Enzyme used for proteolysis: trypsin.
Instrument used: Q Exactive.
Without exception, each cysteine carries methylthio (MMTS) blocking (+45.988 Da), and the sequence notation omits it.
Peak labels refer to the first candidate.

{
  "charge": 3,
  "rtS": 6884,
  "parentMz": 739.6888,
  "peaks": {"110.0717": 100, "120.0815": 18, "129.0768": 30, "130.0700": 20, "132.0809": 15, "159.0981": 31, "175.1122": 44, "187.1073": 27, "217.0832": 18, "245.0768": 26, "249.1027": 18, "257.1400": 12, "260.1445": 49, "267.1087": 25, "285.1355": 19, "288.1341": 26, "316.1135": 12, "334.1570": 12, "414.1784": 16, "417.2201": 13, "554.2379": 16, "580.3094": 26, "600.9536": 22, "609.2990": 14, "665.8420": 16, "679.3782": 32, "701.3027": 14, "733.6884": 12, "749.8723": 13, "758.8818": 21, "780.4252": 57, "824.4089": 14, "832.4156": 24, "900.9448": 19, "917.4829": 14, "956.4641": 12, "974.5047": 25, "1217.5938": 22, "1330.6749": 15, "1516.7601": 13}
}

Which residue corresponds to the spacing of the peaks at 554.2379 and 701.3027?
The observed gap, 147.0648, agrees with the residue mass of phenylalanine (F), 147.0684.

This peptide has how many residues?
Its length is 17 residues.

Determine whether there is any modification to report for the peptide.
No modifications to list.

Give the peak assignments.
110.0717 is immonium H | 120.0815 is immonium F | 257.1400 is HF-CO internal | 267.1087 is EH internal | 285.1355 is HF internal | 288.1341 is b2 | 334.1570 is FW internal | 414.1784 is EHF internal | 554.2379 is b4 | 580.3094 is y4 | 609.2990 is y10++ | 665.8420 is y11++ | 679.3782 is y5 | 701.3027 is b5 | 733.6884 is precursor-H2O+++ | 749.8723 is y12-H2O++ | 758.8818 is y12++ | 780.4252 is y6 | 832.4156 is y13++ | 900.9448 is y14++ | 917.4829 is y7 | 956.4641 is y15-H2O++ | 974.5047 is y8 | 1217.5938 is y10 | 1330.6749 is y11 | 1516.7601 is y12

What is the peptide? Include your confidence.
{"TWEHFWLNEGHTVYLER": 0.99}

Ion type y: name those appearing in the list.
y4, y5, y6, y7, y8, y10, y11, y12, y13 and y14.

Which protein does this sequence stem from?
Leukotriene A(4) hydrolase (RCJMB04_17k12, Q5ZJJ6), residues 311 to 327; it is shared, with other genes numbering 1.

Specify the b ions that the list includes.
b2, b4 and b5.